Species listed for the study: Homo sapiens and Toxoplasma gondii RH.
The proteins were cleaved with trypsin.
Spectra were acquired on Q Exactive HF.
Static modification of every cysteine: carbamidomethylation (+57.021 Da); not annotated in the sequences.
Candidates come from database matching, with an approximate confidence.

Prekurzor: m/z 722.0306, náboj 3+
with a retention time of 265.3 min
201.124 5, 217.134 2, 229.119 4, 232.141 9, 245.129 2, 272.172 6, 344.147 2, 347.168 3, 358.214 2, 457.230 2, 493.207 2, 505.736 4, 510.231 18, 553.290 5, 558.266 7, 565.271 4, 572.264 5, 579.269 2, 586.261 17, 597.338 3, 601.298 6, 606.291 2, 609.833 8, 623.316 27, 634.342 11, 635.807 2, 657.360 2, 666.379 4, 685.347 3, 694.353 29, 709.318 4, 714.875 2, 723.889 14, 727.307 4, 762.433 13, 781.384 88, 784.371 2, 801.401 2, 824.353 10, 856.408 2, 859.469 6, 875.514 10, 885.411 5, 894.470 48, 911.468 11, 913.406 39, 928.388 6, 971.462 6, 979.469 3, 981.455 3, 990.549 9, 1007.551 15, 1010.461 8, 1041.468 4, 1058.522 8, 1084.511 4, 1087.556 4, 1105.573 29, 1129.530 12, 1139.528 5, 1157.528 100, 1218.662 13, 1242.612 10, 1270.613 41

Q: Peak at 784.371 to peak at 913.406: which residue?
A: The step is 129.035; glutamate (E) has residue mass 129.043 and matches it.

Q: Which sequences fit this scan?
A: SVDFHPTEPFLLSALYDGR
Estimated confidence: 99%

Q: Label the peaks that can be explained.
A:
mz,ion
201.124,int(LS)
217.134,int(PF-CO)
232.141,y2
245.129,int(PF)
347.168,y3
358.214,int(PFL)
493.207,y4-NH3
505.736,b9^2+
510.231,y4
558.266,a5
579.269,b10^2+
586.261,b5
606.291,y5-NH3
623.316,y5
635.807,b11^2+
694.353,y6
781.384,y7
784.371,b7
885.411,a8
894.470,y8
913.406,b8
1007.551,y9
1010.461,b9
1129.530,a10
1139.528,b10-H2O
1157.528,b10
1242.612,a11
1270.613,b11

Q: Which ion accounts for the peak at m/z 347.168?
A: The peak at m/z 347.168 is assigned to y3, which represents the last 3 residues (DGR), charge 1+.

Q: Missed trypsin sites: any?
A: There are none.

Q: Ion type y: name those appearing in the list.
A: y2, y3, y4, y5, y6, y7, y8 and y9.

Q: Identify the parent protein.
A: Beta'-coat protein (BN1205_062230, V5B518, Toxoplasma gondii), residues 20 to 38.